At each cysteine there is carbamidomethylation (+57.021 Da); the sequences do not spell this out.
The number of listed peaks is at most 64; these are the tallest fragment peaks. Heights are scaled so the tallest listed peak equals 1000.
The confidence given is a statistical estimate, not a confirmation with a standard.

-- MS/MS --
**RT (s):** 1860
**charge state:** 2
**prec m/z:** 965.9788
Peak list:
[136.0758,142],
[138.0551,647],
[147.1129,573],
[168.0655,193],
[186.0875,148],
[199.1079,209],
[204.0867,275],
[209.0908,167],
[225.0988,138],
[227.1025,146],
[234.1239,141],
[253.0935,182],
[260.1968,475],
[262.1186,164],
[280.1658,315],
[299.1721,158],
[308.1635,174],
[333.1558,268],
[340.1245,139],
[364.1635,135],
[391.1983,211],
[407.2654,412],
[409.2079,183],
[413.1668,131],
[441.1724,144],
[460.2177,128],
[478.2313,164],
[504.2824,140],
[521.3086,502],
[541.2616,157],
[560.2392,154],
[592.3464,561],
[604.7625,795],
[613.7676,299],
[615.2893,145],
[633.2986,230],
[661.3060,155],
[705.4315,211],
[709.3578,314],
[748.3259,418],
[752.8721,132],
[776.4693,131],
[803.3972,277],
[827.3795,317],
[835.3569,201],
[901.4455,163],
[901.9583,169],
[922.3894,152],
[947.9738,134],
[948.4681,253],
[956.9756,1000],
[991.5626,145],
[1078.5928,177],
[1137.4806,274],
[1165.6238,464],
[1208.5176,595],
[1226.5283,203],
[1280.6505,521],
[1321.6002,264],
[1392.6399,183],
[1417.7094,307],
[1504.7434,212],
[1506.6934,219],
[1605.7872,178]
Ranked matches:
  EPVTSHDSSTNALANFIK (0.99)
PTMs: none
Calculated monoisotopic mass: 1929.9432 Da
Error: -0.1 ppm
Explained intensity: 79%
Cleavages seen: 15 of 17
Protein match: Glucose-6-phosphate isomerase (M513_06373, A0A085M671)
Organism: Trichuris suis
Precursor neutral mass: 1929.943 Da
Marked peaks: 147.1129 y1; 186.0875 NA internal; 199.1079 a2; 209.0908 b2-H2O; 225.0988 SH internal; 227.1025 b2; 234.1239 NF-CO internal; 253.0935 HD internal; 260.1968 y2; 262.1186 NF internal; 299.1721 NAL internal; 308.1635 b3-H2O; 333.1558 ANF internal; 340.1245 SHD internal; 407.2654 y3; 409.2079 b4-H2O; 441.1724 TSHD internal; 504.2824 y4-NH3; 521.3086 y4; 592.3464 y5; 604.7625 b12-H2O^2+; 613.7676 b12^2+; 633.2986 b6-H2O; 661.3060 b13-H2O^2+; 705.4315 y6; 709.3578 y13^2+; 748.3259 b7-H2O; 752.8721 y14^2+; 776.4693 y7; 803.3972 y15^2+; 827.3795 b16-H2O^2+; 835.3569 b8-H2O; 922.3894 b9-H2O; 956.9756 prec-H2O^2+; 991.5626 y9; 1078.5928 y10; 1137.4806 b11-H2O; 1165.6238 y11; 1208.5176 b12-H2O; 1226.5283 b12; 1280.6505 y12; 1321.6002 b13-H2O; 1392.6399 b14-H2O; 1417.7094 y13; 1504.7434 y14; 1506.6934 b15-H2O; 1605.7872 y15

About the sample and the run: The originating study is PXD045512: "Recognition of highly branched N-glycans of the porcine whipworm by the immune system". Organism(s): Trichuris suis. enzyme=trypsin. Run on Q Exactive.